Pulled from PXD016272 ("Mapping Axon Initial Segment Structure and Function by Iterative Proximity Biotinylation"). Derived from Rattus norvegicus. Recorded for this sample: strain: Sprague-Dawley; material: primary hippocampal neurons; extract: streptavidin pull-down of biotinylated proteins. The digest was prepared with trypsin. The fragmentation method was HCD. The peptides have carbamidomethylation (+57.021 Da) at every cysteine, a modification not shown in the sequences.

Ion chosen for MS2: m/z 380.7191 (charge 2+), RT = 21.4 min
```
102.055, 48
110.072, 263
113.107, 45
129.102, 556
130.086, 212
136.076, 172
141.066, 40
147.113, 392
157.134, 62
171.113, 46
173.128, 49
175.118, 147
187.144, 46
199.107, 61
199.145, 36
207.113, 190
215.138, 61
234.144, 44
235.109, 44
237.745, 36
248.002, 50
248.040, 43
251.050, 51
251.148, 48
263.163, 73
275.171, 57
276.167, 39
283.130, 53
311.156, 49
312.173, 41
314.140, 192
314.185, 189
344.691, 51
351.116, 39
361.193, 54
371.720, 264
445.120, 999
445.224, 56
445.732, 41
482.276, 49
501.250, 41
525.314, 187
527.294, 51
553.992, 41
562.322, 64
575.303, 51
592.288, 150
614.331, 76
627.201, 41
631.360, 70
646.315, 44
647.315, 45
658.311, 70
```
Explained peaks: y1-18 at 129.102; y1-17 at 130.086; y1 at 147.113; y2 at 234.144; b3 at 314.185; precursor-18^2 at 371.720; b5 at 527.294; b6 at 614.331
Proposed sequence: KGQVNSK 0.80